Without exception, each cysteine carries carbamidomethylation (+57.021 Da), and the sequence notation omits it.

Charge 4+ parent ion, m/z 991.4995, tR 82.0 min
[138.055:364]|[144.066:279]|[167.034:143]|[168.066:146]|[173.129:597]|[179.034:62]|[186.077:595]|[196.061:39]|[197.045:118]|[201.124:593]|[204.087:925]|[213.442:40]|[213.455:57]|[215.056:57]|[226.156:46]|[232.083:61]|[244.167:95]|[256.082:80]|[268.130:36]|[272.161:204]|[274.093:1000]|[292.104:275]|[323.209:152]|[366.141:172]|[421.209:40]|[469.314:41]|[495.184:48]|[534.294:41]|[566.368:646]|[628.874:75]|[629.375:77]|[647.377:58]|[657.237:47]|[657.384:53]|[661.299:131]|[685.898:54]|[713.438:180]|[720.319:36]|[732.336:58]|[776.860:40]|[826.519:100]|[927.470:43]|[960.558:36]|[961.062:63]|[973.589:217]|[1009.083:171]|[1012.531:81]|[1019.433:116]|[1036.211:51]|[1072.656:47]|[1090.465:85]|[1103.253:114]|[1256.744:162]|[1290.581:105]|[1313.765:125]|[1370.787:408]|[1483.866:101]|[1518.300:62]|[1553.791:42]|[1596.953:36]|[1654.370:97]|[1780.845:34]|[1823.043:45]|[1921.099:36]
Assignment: none found

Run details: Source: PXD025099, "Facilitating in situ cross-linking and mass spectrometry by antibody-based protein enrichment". The sample comes from Homo sapiens. Sample conditions: material: cells; treatment: in situ cross-linking with DSS; extract: anti-CCT antibody immunoprecipitation. Digest: trypsin. Setup: Q Exactive HF, HCD.